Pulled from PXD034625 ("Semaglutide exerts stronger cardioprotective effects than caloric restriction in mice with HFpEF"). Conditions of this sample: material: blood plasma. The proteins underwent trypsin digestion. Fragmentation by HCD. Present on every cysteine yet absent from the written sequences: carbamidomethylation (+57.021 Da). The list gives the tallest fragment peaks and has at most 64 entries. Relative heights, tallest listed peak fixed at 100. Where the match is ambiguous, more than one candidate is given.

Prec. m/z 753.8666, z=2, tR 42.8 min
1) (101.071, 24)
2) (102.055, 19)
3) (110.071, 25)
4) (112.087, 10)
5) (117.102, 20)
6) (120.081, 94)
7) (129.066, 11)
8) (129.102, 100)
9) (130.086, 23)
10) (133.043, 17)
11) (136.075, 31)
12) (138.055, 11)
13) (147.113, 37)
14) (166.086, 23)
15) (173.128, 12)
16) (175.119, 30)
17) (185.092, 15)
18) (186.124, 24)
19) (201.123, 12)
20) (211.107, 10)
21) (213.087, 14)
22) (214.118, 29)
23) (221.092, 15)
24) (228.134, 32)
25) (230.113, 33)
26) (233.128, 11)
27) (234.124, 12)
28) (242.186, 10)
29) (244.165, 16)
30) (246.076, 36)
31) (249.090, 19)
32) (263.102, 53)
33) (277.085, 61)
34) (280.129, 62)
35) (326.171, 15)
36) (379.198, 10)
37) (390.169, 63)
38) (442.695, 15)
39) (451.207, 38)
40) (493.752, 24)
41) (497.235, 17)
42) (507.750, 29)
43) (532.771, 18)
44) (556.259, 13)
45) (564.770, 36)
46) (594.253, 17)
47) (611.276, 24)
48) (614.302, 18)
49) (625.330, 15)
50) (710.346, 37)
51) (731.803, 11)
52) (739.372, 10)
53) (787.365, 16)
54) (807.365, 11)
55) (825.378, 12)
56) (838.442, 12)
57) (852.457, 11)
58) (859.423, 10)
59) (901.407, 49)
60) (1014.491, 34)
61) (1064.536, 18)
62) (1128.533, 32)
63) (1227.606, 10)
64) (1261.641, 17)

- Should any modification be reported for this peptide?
  Yes, report oxidation on M1.

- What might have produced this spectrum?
  M[Oxidation]ELKPGDNLNVNF
Estimated confidence: very high, 99%

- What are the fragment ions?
  y(1) at 166.09; y(2) at 280.13; y(3) at 379.20; b(2) at 277.09; b(3) at 390.17; b(7) at 787.37; b(8) at 901.41; b(8)++ at 451.21; b(9) at 1014.49; b(9)++ at 507.75; b(10) at 1128.53; b(10)++ at 564.77; b(11) at 1227.61; b(11)++ at 614.30; y(2)-NH3 at 263.10; b(2)-CH4SO at 213.09; b(3)-CH4SO at 326.17; b(8)-NH3++ at 442.70; b(10)-CH4SO at 1064.54; b(10)-NH3++ at 556.26; a(2) at 249.09; NV-CO internal at 186.12; NV internal at 214.12; NL internal at 228.13; LK internal at 242.19; PGDNL internal at 497.24; PGDNLN internal at 611.28; imm. E at 102.06; imm. F at 120.08

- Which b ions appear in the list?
  b2, b3, b7, b8, b9, b10 and b11.